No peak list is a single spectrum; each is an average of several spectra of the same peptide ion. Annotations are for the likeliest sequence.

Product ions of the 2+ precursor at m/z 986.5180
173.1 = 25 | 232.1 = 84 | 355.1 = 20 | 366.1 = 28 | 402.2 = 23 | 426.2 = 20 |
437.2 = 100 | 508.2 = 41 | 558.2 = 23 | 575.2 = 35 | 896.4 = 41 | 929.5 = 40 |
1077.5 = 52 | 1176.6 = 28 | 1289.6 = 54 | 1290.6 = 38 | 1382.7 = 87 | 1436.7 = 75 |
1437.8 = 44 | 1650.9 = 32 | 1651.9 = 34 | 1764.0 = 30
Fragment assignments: y(2) 232.1, y(5) 575.2, y(8) 929.5, y(11) 1289.6, y(12) 1436.7, y(14) 1650.9, y(15) 1764.0, b(4) 437.2, b(8) 896.4, y(5)-NH3 558.2, a(5) 508.2, y(11) isotope 1290.6, y(12) isotope 1437.8, y(14) isotope 1651.9
Proposed sequence: AHLDVFNVFLQILDDGR
Confidence: confident
Cleavages seen: 9 of 16

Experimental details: Sample organism: Zea mays. Fragmented using HCD. Fragments were measured at unit resolution, so match them within 0.5 m/z.